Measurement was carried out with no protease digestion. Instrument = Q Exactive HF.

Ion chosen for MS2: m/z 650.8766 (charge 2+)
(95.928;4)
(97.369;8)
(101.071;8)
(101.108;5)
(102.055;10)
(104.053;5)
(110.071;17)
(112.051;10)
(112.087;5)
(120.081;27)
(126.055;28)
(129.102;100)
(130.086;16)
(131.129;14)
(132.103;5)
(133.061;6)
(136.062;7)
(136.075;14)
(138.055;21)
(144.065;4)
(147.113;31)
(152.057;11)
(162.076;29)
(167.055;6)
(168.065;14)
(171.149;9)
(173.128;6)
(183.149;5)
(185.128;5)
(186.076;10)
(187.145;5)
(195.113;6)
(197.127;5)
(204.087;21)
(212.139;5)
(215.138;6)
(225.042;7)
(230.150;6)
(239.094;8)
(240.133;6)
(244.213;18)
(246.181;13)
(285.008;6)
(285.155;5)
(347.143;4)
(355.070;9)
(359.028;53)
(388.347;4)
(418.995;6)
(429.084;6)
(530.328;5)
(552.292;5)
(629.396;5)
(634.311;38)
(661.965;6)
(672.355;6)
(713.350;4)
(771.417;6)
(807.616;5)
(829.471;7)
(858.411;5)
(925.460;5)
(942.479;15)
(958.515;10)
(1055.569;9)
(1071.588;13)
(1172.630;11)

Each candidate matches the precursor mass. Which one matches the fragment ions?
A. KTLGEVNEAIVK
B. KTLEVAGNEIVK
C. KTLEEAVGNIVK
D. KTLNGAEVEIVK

C fits best. b and y ions that find a matching peak: 8 for A, 9 for B, 13 for C and 8 for D.

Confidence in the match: 99%
Fragment ions: a1 = 101.11, immonium E = 102.06, y1-H2O = 129.10, y1-NH3 = 130.09, y1 = 147.11, b2-H2O = 212.14, b2 = 230.15, y2 = 246.18, internal-GNI = 285.16, y5 = 530.33, y6 = 629.40, b6 = 672.36, b7 = 771.42, y8 = 829.47, b9-NH3 = 925.46, b9 = 942.48, y9 = 958.52, b10 = 1055.57, y10 = 1071.59, y11 = 1172.63